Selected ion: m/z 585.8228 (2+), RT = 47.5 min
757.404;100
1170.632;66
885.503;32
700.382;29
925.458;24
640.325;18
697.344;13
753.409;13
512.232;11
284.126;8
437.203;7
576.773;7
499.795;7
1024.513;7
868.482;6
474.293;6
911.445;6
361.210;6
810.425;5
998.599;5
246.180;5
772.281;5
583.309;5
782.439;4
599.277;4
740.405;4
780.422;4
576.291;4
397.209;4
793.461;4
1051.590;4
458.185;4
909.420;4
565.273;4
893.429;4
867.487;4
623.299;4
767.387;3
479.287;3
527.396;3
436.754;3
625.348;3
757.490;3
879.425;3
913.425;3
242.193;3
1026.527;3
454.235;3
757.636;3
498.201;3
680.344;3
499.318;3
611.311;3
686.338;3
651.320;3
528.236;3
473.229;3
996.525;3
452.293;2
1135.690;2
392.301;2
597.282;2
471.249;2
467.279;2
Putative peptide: GDLKGPEIDVK
Posterior probability: 99%
Modified residues: none
Mass error: +1.6 ppm
Matched intensity: 64%
Bond coverage: 8 of 10
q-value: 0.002
Protein: Neuroblast differentiation-associated protein AHNAK (AHNAK, Q09666)
Protein positions: 1606-1616
Neutral mass: 1169.631 Da
Explained peaks: 246.180 is y2 | 361.210 is y3 | 397.209 is b4-NH3 | 454.235 is b5-NH3 | 471.249 is b5 | 474.293 is y4 | 499.795 is y9++ | 697.344 is b7 | 700.382 is y6 | 757.404 is y7 | 782.439 is a8 | 810.425 is b8 | 867.487 is y8-H2O | 868.482 is y8-NH3 | 885.503 is y8 | 925.458 is b9 | 996.525 is a10 | 998.599 is y9 | 1024.513 is b10 | 1170.632 is precursor

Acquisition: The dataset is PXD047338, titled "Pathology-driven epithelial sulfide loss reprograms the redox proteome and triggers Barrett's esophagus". Derived from Homo sapiens. Proteins were proteolysed with trypsin. For these measurements the instrument was timsTOF Pro 2.